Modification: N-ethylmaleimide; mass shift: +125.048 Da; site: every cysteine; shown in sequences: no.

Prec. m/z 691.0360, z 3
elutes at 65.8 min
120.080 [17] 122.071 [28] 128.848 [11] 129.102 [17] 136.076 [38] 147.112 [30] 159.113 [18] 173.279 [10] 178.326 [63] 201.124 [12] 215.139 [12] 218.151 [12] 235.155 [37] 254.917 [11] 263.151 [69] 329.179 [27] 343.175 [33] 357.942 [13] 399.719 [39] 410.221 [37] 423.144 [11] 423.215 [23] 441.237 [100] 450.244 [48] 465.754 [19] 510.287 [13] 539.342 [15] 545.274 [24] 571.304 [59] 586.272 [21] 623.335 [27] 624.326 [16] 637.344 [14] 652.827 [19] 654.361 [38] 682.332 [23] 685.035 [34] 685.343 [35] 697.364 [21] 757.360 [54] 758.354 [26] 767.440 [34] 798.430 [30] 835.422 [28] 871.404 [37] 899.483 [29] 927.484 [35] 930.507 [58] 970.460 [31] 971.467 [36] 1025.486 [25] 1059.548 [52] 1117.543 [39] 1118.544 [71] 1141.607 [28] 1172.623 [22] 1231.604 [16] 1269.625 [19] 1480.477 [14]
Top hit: REHYVLTLEYLDHIAAK 99%
Chemical formula: C95H147N25O27 | Theoretical neutral mass: 2070.0898 Da | Error: -1.8 ppm | Matched intensity: 52% | Backbone bonds with an ion: 12 of 16 | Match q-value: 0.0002 | Measured neutral mass: 2070.086 Da | Residues whose order the peaks leave open: R1-H3, D12-H13, I14-A15
Identified fragments:
  129.10 y(1)-18
  136.08 imm(Y)
  147.11 y(1)
  201.12 y(2)-17
  215.14 int(LT)
  218.15 y(2)
  343.18 b(5)^2+
  399.72 b(6)^2+
  423.22 b(3)
  441.24 b(7)-18^2+
  450.24 b(7)^2+
  465.75 y(8)^2+
  571.30 b(9)^2+
  586.27 b(4)
  637.34 y(11)^2+
  652.83 b(10)^2+
  654.36 y(6)
  685.04 p-18^3+
  685.34 b(5)
  767.44 y(7)
  798.43 b(6)
  835.42 b(13)^2+
  899.48 b(7)
  927.48 b(15)^2+
  930.51 y(8)
  1059.55 y(9)
  1141.61 b(9)
  1172.62 y(10)

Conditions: The study's record names Yarrowia lipolytica and Rhodotorula toruloides. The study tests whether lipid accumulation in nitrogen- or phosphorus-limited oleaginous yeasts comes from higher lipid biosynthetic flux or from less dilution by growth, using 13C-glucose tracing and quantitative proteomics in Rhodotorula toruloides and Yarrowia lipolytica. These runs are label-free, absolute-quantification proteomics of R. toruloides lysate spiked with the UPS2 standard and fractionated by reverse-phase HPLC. Conditions of this sample: strain: IFO0880; material: cells; method: label-free data-dependent acquisition, Orbitrap Fusion Lumos. Proteins were digested with trypsin. These are HCD spectra.